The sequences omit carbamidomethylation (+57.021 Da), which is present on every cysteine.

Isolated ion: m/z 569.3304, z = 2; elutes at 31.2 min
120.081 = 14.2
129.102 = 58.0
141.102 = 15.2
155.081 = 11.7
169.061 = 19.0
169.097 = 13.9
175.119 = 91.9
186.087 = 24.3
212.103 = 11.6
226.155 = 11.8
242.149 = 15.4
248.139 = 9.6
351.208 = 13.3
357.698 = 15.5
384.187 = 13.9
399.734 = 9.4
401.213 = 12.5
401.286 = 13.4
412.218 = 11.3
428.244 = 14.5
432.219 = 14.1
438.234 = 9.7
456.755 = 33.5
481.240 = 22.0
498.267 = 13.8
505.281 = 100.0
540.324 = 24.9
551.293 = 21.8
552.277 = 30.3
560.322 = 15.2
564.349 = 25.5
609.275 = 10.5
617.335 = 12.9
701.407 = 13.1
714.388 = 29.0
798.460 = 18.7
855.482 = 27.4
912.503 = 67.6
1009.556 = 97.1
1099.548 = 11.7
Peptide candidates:
1. KPGGPHYILR, probability 0.99
Elemental formula: C53H84N16O12; Backbone bonds with an ion: 8 of 9; Taxon: Homo sapiens; Order taken from the database: none
Assignments: 155.08 [internal PG] | 175.12 [y1] | 212.10 [internal PGG] | 226.16 [b2] | 351.21 [y5^2] | 399.73 [y6^2] | 401.29 [y3] | 428.24 [y7^2] | 456.76 [y8^2] | 505.28 [y9^2] | 560.32 [p-18^2] | 564.35 [y4] | 609.28 [internal PGGPHY] | 701.41 [y5] | 798.46 [y6] | 855.48 [y7] | 912.50 [y8] | 1009.56 [y9]

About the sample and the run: The sample analysed here came from Homo sapiens. Sample conditions: clinical group: histologically normal; time: fetal; material: liver; extract: basic reversed-phase peptide fractionation; method: basic reversed-phase fractionation, LTQ Orbitrap Elite; fraction: 23. For these spectra the fragmentation method was HCD.